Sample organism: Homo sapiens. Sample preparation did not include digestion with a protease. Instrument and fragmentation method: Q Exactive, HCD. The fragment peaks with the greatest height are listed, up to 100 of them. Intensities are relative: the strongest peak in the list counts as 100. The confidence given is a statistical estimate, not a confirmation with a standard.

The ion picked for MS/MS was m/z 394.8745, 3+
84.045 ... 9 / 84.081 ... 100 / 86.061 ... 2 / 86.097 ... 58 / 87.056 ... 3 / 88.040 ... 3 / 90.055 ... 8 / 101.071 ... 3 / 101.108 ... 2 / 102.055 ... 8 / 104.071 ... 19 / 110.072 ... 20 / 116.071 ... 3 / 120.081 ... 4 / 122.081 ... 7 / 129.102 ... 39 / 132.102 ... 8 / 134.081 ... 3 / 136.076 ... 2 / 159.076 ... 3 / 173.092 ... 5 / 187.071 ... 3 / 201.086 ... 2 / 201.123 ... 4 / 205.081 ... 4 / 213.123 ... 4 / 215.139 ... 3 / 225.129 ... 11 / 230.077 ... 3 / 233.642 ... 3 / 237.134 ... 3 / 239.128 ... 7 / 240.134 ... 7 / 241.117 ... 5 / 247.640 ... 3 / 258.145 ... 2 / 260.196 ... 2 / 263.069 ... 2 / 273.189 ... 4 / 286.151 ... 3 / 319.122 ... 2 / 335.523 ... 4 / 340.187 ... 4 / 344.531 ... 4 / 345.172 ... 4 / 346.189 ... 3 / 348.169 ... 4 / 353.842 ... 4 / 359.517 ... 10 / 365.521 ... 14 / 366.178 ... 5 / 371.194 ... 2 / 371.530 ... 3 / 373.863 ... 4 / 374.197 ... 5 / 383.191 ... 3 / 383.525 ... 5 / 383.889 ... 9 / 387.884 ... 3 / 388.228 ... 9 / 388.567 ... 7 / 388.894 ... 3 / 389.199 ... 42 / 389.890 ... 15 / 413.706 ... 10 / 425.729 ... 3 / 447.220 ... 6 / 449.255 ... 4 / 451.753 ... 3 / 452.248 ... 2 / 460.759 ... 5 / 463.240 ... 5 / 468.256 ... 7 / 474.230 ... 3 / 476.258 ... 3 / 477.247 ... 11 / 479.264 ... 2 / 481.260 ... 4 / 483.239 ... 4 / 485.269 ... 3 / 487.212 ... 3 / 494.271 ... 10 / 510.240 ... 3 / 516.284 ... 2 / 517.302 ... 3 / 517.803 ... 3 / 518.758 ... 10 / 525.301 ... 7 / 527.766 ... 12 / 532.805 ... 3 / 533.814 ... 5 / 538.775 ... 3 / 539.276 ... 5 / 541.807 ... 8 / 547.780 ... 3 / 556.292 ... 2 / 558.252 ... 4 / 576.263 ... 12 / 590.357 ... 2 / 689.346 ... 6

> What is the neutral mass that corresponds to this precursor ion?
1181.602 Da = 3 × (m/z − 1.00728).

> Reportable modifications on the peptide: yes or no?
No, nothing to report.

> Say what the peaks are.
y1 at 90.055, y2 at 205.081, y3 at 319.122, y4 at 447.220, y5 at 576.263, y6 at 689.346, y7^2 at 413.706, y8^2 at 463.240, y9^2 at 527.766, b2 at 258.145, b4 at 494.271, b4^2 at 247.640, y2-H2O at 187.071, y5-H2O at 558.252, y9-H2O^2 at 518.758, b2-H2O at 240.134, b2-NH3 at 241.117, b3-NH3 at 340.187, b4-H2O at 476.258, b4-NH3 at 477.247, b4-NH3^2 at 239.128, b8-NH3^2 at 481.260, b9-NH3^2 at 538.775, a1 at 101.108, precursor-NH3^3 at 389.199, EVH-H2O internal at 348.169, EVH internal at 366.178, EVHI internal at 479.264, IEKN internal at 485.269, EKND internal at 487.212, imm E-H2O at 84.045, imm K-NH3 at 84.081, imm L/I at 86.097, imm N at 87.056, imm D at 88.040, imm E at 102.055, imm H at 110.072

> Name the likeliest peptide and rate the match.
KEVHIEKNDA - 99%